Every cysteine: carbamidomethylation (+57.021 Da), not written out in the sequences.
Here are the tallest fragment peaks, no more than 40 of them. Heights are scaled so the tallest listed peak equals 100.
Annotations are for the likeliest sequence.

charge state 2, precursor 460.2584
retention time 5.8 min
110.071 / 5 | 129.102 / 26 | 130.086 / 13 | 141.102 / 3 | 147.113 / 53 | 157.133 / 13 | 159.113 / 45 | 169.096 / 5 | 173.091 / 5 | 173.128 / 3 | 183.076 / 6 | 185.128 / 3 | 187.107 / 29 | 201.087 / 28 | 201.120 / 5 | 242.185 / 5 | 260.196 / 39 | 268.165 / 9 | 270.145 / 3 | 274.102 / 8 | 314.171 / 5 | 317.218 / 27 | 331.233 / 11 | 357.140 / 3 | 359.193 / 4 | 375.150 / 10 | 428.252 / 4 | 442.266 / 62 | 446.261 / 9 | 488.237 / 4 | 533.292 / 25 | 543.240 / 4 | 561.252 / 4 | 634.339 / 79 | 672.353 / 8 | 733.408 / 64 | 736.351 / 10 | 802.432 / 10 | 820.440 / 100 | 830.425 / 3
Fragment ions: 820.440 y8+, 634.339 y6+, 733.408 y7+, 147.113 y1+, 159.113 a2+, 260.196 y2+, 187.107 b2+, 317.218 y3+, 129.102 y1-H2O+, 533.292 y5+, 130.086 y1-NH3+, 802.432 y8-H2O+, 375.150 internal TSEG, 268.165 b3-H2O+, 446.261 y4+, 274.102 internal SEG, 242.185 y2-H2O+, 169.096 b2-H2O+, 428.252 y4-H2O+
Candidate sequences:
1) VSVTSEGIK - confident, 99%
Molecular formula: C39H70N10O15; Precursor error: +0.0 ppm; Explained intensity: 74%; Backbone bonds with an ion: 8 of 8; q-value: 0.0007; Order not shown by the fragments: none

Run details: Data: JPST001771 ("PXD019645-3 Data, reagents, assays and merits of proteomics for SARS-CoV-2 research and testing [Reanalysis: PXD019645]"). Sample conditions: material: cells. Peptides were generated by digestion with trypsin. Note that the instrument was Orbitrap Fusion Lumos.